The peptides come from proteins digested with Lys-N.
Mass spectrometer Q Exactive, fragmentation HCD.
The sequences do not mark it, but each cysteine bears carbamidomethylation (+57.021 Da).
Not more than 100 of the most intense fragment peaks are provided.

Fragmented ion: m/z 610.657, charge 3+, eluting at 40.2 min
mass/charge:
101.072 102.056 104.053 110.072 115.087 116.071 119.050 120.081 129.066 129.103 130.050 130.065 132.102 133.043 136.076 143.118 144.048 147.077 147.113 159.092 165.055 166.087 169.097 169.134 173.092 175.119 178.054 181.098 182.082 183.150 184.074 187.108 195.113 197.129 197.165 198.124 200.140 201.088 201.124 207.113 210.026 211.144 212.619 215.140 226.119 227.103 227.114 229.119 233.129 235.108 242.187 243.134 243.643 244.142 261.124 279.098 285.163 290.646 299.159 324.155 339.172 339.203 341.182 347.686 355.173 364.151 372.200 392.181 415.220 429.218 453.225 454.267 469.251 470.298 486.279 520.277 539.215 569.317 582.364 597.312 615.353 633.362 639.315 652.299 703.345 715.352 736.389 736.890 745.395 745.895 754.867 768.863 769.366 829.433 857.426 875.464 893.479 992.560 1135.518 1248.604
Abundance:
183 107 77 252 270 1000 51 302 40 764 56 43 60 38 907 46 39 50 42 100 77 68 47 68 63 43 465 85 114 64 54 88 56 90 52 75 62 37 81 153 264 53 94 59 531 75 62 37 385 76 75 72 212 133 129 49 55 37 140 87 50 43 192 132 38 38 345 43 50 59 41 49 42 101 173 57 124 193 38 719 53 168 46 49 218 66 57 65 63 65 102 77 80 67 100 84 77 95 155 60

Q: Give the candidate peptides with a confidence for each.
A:
  SRQPQPYYDIKLPQP | 99%

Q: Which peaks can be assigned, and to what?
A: Imm-Q at 101.072 | y1 at 116.071 | Imm-Y at 136.076 | y2-H2O at 226.119 | y2-NH3 at 227.103 | b2-NH3 at 227.114 | b2 at 244.142 | b5-NH3^2 at 290.646 | b5^2 at 299.159 | y3-NH3 at 324.155 | b6-NH3^2 at 339.172 | internal LPQ at 339.203 | y3 at 341.182 | b6^2 at 347.686 | b3-NH3 at 355.173 | b3 at 372.200 | internal YDI at 392.181 | b7^2 at 429.218 | y4 at 454.267 | b4 at 469.251 | internal DIKL at 470.298 | internal YDIK at 520.277 | internal PYYD at 539.215 | a5 at 569.317 | y5 at 582.364 | b5 at 597.312 | internal PYYDI at 652.299 | b12-H2O^2 at 736.389 | b12-H2O^2 13C at 736.890 | b12^2 at 745.395 | b12^2 13C at 745.895 | a7 at 829.433 | b7 at 857.426 | b9 at 1135.518 | b10 at 1248.604

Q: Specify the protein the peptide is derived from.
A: ATP synthase F(0) complex subunit e, mitochondrial (BOX15_Mlig030367g1, A0A267ED44), residues 16 to 30.